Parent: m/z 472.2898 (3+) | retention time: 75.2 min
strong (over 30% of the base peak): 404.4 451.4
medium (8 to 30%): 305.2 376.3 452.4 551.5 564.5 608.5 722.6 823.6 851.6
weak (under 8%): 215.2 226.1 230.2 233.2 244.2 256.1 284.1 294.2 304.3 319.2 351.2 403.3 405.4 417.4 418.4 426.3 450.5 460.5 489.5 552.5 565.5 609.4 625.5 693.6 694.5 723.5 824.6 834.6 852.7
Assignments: 451.4: y_1+ +K(tmtpro); 564.5: y_2+ +I; 693.6: y_3+ +E; 551.5: b_2+ +(tmtpro)-VF; 608.5: b_3+ +G; 722.6: b_4+ +N; 851.6: b_5+ +E; 426.3: b_5++; 834.6: b_5-NH3+; 376.3: a_1+; 823.6: a_5+; 404.4: b_1+ or y_4++; 452.4: y_1+ isotope; 552.5: b_2+ isotope; 565.5: y_2+ isotope; 609.4: b_3+ isotope; 723.5: b_4+ isotope; 852.7: b_5+ isotope
Putative peptide: (tmtpro)-VFGNEIK(tmtpro) (almost certain, 99%)
Modifications: a TMTpro tag on the N-terminus and a TMTpro tag on K7; Elemental formula: C53[13C]14H109N11[15N]4O17; Backbone bonds with an ion: 5 of 6; Organism: Homo sapiens; Order taken from the database: V1-F2

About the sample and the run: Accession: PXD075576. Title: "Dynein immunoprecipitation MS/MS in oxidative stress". Species: Homo sapiens. The proteins had been digested by trypsin. The peptide ions were fragmented by HCD; the mass spectrometer was Orbitrap Eclipse. MS2 resolution: low (0.5 m/z tolerance).